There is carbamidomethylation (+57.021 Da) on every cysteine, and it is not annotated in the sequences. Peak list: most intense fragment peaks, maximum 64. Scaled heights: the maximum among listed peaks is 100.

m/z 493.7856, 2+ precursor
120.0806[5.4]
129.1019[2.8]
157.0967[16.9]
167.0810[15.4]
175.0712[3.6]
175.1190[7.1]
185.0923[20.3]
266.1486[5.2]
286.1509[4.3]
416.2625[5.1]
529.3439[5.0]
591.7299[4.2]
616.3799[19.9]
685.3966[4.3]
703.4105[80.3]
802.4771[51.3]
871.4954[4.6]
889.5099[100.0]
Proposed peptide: SPVSSLQIR
Assignment confidence: 95%
Modifications: none
Molecular formula: C42H75N13O14
Precursor error: +1.0 ppm
Explained intensity: 66%
Bonds covered: 6 of 8
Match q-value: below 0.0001
Protein: Protein AF-10 (MLLT10, P55197)
Position in protein: 689-697
Neutral mass: 985.557 Da
Peak assignments:
ion	m/z
a2	157.0967
b2-H2O	167.0810
internal SS	175.0712
y1	175.1190
b2	185.0923
b3-H2O	266.1486
y3	416.2625
y4	529.3439
y5	616.3799
y6-H2O	685.3966
y6	703.4105
y7	802.4771

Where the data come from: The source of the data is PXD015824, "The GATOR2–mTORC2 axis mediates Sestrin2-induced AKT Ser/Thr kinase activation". Taxonomy: Homo sapiens. Sample details: strain: HepG2; material: cell lysate; extract: anti-Flag pull-down; time: 24 h after adenovirus. Proteins were digested with trypsin. Note that the data were acquired on Orbitrap Fusion with HCD fragmentation.